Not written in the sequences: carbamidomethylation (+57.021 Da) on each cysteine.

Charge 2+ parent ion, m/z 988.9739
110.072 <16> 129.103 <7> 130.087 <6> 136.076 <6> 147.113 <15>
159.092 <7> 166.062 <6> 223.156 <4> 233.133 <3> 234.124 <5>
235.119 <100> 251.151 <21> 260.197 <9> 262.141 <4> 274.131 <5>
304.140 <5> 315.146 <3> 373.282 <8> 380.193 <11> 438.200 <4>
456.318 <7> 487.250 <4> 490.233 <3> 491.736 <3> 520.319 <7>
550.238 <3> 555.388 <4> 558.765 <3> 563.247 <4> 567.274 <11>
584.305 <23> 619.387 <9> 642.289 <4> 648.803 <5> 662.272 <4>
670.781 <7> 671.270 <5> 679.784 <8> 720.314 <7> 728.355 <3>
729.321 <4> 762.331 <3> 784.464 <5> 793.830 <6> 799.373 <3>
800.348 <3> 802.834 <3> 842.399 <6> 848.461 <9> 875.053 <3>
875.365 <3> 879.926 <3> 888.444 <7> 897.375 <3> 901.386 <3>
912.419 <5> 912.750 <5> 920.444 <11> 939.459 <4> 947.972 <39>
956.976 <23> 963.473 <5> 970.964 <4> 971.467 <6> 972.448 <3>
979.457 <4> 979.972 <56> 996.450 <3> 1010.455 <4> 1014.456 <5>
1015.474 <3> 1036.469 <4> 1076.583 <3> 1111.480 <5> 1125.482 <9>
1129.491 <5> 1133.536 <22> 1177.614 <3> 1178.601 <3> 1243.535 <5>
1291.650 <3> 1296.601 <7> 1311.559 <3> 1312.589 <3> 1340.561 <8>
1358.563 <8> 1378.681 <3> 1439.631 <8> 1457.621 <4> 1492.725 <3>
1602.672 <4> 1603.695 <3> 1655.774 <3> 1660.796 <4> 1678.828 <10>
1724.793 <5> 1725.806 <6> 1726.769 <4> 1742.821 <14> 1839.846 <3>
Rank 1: HPSYNSNTLDNDVM[Oxidation]LIK, probability 99%
Calculated monoisotopic mass: 1975.9309 Da
Error: +1.2 ppm
Intensity explained: 60%
From protein: trypsin (prss1, Q561Z7)
Position in protein: 97-113
Species: Danio rerio
Neutral mass: 1975.933 Da
Residues whose order the peaks leave open: none
Fragment matches: 110.072 -> imm H, 129.103 -> y1-H2O, 130.087 -> y1-NH3, 136.076 -> imm Y, 147.113 -> y1, 235.119 -> b2, 260.197 -> y2, 304.140 -> b3-H2O, 373.282 -> y3, 456.318 -> y4-CH4SO, 520.319 -> y4, 555.388 -> y5-CH4SO, 619.387 -> y5, 670.781 -> b12-H2O^2, 671.270 -> b12-NH3^2, 679.784 -> b12^2, 720.314 -> b13-H2O^2, 729.321 -> b13^2, 793.830 -> b14-H2O^2, 800.348 -> b7, 802.834 -> b14^2, 848.461 -> y7, 888.444 -> y16-CH4SO^2, 901.386 -> b8, 920.444 -> y16^2, 956.976 -> p-CH4SO^2, 963.473 -> y8, 979.972 -> p-H2O^2, 996.450 -> b9-H2O, 1014.456 -> b9, 1076.583 -> y9, 1111.480 -> b10-H2O, 1129.491 -> b10, 1177.614 -> y10, 1243.535 -> b11, 1291.650 -> y11, 1340.561 -> b12-H2O, 1358.563 -> b12, 1378.681 -> y12, 1439.631 -> b13-H2O, 1457.621 -> b13, 1492.725 -> y13, 1655.774 -> y14, 1678.828 -> y15-CH4SO, 1724.793 -> y15-H2O, 1725.806 -> y15-NH3, 1742.821 -> y15, 1839.846 -> y16

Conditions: The sample was taken from Danio rerio. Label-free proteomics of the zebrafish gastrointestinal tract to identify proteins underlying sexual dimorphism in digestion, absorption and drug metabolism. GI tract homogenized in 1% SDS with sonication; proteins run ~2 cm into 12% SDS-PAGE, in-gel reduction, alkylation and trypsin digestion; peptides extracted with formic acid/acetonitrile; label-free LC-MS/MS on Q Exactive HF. Conditions of this sample: material: gastrointestinal tract. The enzyme used for digestion was trypsin. Mass spectrometer: Q Exactive HF. Fragmentation method: HCD.